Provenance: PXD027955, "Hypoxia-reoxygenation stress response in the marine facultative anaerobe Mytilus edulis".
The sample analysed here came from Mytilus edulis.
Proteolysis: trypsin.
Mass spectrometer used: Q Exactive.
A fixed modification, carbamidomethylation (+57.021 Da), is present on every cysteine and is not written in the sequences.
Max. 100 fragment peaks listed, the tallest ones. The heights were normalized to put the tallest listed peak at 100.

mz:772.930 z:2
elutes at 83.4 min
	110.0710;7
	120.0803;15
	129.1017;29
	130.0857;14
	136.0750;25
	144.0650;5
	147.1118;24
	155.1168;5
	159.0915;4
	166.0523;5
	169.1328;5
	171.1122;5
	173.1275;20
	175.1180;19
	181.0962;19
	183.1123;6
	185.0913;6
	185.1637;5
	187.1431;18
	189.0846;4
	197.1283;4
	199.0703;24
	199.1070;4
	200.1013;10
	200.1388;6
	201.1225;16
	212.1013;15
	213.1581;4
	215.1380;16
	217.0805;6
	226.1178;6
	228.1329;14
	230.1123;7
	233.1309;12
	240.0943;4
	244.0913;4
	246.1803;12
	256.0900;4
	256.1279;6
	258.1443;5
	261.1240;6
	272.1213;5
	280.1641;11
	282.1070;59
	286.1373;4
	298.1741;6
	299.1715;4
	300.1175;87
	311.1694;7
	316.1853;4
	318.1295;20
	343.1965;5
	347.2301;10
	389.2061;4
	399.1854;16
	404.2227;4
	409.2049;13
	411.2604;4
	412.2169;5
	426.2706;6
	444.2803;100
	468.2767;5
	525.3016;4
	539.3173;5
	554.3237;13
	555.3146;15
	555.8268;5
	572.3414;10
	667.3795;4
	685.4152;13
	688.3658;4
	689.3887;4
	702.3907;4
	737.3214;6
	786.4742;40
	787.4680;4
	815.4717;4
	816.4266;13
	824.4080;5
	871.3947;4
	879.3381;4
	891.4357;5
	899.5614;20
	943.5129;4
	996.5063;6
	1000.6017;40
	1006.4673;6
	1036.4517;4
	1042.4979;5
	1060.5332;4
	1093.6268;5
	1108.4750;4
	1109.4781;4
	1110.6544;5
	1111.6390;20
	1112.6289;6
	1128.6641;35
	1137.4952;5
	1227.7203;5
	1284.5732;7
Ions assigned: 129.1017 is y1-H2O, 130.0857 is y1-NH3, 147.1118 is y1, 171.1122 is PT-CO internal, 173.1275 is TV-CO internal, 181.0962 is PT-H2O internal, 183.1123 is TV-H2O internal, 187.1431 is TL-CO internal, 189.0846 is a2, 197.1283 is TL-H2O internal, 199.0703 is b2-H2O, 199.1070 is PT internal, 200.1388 is VQ-CO internal, 201.1225 is TV internal, 212.1013 is QT-H2O internal, 215.1380 is TL internal, 217.0805 is b2, 226.1178 is QP internal, 228.1329 is VQ internal, 230.1123 is QT internal, 246.1803 is y2, 280.1641 is PTV-H2O internal, 298.1741 is PTV internal, 300.1175 is b3-H2O, 316.1853 is TLT internal, 318.1295 is b3, 343.1965 is QTL internal, 347.2301 is y3, 399.1854 is b4-H2O, 426.2706 is y4-H2O, 444.2803 is y4, 554.3237 is y5-H2O, 555.3146 is y5-NH3, 555.8268 is y10-H2O++, 572.3414 is y5, 685.4152 is y6, 786.4742 is y7, 899.5614 is y8, 1000.6017 is y9, 1110.6544 is y10-H2O, 1111.6390 is y10-NH3, 1128.6641 is y10, 1227.7203 is y11
Proposed peptide: DTTVQTLTLQPTVK
Assignment confidence: firm, 99%
Next best: none
Elemental formula: C67H117N17O24 | Share of listed intensity explained: 66% | Source protein: von Willebrand factor A domain-containing protein 8 (MEDL_28533, A0A8S3S2G1) | Residues: 785-798 | Species: Mytilus edulis | Order not fixed by the main ion series: D1-T2